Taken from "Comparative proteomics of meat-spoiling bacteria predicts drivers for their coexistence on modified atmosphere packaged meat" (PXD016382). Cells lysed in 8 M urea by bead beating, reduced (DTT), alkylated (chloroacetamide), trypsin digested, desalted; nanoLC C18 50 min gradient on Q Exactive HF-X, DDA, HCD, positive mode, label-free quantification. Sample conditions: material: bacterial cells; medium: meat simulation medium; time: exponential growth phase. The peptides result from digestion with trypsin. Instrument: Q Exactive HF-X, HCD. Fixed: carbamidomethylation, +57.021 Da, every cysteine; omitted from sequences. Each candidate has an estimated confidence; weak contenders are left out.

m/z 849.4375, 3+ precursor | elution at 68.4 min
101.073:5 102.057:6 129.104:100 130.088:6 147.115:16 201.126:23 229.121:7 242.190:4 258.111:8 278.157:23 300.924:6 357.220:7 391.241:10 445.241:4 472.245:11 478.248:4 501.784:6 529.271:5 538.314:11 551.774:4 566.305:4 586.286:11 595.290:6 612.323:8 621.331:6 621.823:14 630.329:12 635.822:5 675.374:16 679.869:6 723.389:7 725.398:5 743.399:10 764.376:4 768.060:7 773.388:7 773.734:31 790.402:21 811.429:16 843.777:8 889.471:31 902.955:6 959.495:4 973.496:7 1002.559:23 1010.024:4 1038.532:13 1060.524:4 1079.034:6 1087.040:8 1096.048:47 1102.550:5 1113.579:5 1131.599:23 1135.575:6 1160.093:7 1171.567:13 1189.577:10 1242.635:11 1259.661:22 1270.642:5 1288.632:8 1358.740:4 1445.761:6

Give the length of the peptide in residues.
The peptide is 22 residues long.

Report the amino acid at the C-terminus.
Lysine, symbol K.

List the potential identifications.
DLKNGTLTEESVQEIVDHFIMK
P(correct): 90%

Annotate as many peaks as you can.
129.10 y1-H2O, 889.47 y7, 278.16 y2, 201.13 a2, 1002.56 y8, 1131.60 y9, 1259.66 y10, 790.40 y6, 675.37 y5, 147.12 y1, 621.82 y10-NH3(2+), 1171.57 b11-NH3, 1038.53 y18(2+), 630.33 y10(2+), 586.29 b11-NH3(2+), 538.31 y4, 1242.64 y10-NH3, 391.24 y3, 1087.04 y19-NH3(2+), 258.11 internal QE, 723.39 y12(2+), 357.22 b3, 229.12 b2, 621.33 y10-H2O(2+), 501.78 y8(2+), 1445.76 y12, 130.09 y1-NH3, 679.87 y11(2+), 102.06 Imm-E, 902.96 y15(2+), 635.82 b12-NH3(2+), 1270.64 b12-NH3, 101.07 Imm-Q, 725.40 b7-NH3, 1010.02 y17(2+), 445.24 y7(2+), 566.31 y9(2+), 959.50 y16(2+), 764.38 b14-NH3(2+), 242.19 internal LK, 1358.74 y11, 478.25 b9-NH3(2+)

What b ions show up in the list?
b2 and b3.

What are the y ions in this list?
y1, y2, y3, y4, y5, y6, y7, y8, y9, y10, y11, y12, y15, y16, y17 and y18.